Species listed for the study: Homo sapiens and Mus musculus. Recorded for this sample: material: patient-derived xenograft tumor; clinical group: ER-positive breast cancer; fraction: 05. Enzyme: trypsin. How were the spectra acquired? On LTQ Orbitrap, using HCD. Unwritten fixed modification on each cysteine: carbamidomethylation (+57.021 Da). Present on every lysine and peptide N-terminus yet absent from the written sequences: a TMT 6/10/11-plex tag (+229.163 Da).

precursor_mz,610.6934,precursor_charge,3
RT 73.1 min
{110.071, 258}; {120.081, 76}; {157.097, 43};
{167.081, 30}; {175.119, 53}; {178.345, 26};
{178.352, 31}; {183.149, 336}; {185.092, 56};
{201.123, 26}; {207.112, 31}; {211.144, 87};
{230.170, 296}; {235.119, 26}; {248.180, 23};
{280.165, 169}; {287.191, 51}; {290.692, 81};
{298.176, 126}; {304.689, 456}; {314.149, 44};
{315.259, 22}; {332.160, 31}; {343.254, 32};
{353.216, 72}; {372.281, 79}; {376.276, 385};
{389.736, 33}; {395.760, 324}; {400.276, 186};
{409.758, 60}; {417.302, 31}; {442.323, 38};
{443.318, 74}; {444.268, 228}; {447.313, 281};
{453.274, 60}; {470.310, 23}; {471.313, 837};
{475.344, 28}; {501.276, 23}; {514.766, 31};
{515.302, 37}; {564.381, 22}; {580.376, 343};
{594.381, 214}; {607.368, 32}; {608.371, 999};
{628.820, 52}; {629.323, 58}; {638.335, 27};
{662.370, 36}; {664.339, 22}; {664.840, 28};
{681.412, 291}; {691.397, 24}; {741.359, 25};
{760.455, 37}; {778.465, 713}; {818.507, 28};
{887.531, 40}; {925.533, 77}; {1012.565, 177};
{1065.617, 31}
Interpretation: GIAHPISFPSFAK, 99%
Modifications: only the fixed ones; Formula: C82[13C]8H138N18[15N]2O20; Mass error: -1.2 ppm; Intensity explained: 86%; Protein match: E3 SUMO-protein ligase ZNF451 (ZNF451, Q9Y4E5); Location: 289-301; Observed mass: 1829.058 Da
Peaks accounted for:
608.371: b4
471.313: b3
778.465: y5
304.689: b4++
376.276: y1
580.376: a4
183.149: int. PI-CO
230.170: tag ion
681.412: y4
447.313: y2
110.071: imm H
444.268: b7-H2O++
594.381: y3
400.276: b2
1012.565: y7
280.165: int. PIS-H2O
298.176: int. PIS
211.144: int. PI
372.281: a2
925.533: y6
120.081: imm F
443.318: a3
353.216: b5++
453.274: b7++
409.758: b6++
185.092: int. PS
287.191: b1
314.149: int. SFP-H2O
157.097: int. PS-CO
887.531: b7-H2O
515.302: y12+++
760.455: y5-H2O
389.736: y5++
332.160: int. SFP
167.081: int. PS-H2O
818.507: b6
201.123: int. IS
235.119: int. HP